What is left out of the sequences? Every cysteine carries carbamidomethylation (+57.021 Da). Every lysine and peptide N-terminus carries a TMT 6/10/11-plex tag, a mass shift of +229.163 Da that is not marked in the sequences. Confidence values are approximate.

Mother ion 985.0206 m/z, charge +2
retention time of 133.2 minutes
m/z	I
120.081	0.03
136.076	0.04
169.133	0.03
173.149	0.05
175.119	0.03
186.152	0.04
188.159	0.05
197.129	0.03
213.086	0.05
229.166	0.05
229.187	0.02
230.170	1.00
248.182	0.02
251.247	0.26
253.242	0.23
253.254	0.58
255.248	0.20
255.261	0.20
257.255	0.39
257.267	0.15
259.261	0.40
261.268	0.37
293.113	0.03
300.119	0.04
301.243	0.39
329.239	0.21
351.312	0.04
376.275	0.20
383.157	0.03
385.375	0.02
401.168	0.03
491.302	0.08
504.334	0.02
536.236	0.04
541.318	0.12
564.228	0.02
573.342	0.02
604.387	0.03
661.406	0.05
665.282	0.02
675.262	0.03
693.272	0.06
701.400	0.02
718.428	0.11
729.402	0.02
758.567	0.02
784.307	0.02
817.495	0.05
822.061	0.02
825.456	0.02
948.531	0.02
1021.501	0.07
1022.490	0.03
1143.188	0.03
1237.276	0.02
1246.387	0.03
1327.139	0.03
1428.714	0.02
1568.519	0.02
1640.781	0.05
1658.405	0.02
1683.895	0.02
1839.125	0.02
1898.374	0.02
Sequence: VPDSTYEMVGGLDK
Posterior probability: 0.99
Alternative assignments: none in contention
Modified residues: only the fixed ones | Elemental formula: C81[13C]8H143N17[15N]2O28S | Precursor mass error: -0.7 ppm | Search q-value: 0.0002 | From protein: 26S proteasome regulatory subunit T6 (MGAL_10B071667, A0A8B6D762) | Organism: Mytilus galloprovincialis | Order taken from the database: P2-D3, S4-T5, Y6-E7
Labelled peaks:
230.170: tag ion
301.243: a1
329.239: b1
376.275: y1
541.318: b3
718.428: y5
491.302: y2
1021.501: b7
693.272: int. PDSTYE
817.495: y6
661.406: y4
136.076: imm. Y
300.119: int. PDS
604.387: y3
401.168: int. PDST
948.531: y7
1428.714: y11
564.228: int. PDSTY
729.402: b5
701.400: y5-NH3

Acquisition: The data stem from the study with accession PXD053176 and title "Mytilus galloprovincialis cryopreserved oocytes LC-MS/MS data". Sample origin: Mytilus galloprovincialis. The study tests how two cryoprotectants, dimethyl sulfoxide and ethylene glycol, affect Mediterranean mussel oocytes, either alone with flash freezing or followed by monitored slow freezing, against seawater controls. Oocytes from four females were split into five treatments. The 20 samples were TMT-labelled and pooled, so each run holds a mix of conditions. Sample details: material: oocytes; multiplexed conditions: seawater control, DMSO 1.5 M, ethylene glycol 1.5 M, each cryoprotectant with flash freezing or monitored slow freezing; fraction: 3. The protein sample was treated with trypsin for digestion. Instrument used: LTQ Orbitrap Elite.